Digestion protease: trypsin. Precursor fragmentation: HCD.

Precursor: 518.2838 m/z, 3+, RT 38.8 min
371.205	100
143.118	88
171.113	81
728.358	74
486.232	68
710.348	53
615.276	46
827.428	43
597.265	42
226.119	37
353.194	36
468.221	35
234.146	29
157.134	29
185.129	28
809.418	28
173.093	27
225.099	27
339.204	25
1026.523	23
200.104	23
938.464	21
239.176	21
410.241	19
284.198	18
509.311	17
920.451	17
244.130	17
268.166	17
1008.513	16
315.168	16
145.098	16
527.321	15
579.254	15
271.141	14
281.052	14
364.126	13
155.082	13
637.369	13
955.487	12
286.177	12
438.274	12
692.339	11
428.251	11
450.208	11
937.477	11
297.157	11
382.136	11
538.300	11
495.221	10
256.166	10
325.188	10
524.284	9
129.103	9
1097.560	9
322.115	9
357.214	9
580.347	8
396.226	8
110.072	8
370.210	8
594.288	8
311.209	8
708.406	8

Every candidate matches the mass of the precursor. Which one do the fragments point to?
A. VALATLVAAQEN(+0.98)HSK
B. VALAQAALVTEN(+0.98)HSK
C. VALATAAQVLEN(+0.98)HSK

(C)

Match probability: 0.99
Matched peaks:
234.146,y_2 +SK
371.205,y_3 +H
486.232,y_4 +N(+0.98)
615.276,y_5 +E
728.358,y_6 +L
827.428,y_7 +V
955.487,y_8 +Q
1026.523,y_9 +A
1097.560,y_10 +A
171.113,b_2 +VA
284.198,b_3 +L
527.321,b_6 +ATA
129.103,y_1-H2O
353.194,y_3-H2O
468.221,y_4-H2O
597.265,y_5-H2O
710.348,y_6-H2O
809.418,y_7-H2O
937.477,y_8-H2O
938.464,y_8-NH3
1008.513,y_9-H2O
438.274,b_5-H2O
509.311,b_6-H2O
580.347,b_7-H2O
708.406,b_8-H2O
143.118,a_2
145.098,internal AT-CO
155.082,internal AT-H2O
157.134,internal AL-CO
173.093,internal AT
185.129,internal AL
200.104,internal AQ
225.099,internal HS
226.119,internal ATA-H2O
244.130,internal ATA
256.166,internal ALA
268.166,internal LAT-H2O
271.141,internal AAQ
286.177,internal LAT
315.168,internal ATAA
357.214,internal ALAT
364.126,internal EN(+0.98)H-H2O
370.210,internal AAQV
382.136,internal EN(+0.98)H
495.221,internal LEN(+0.98)H
110.072,immonium H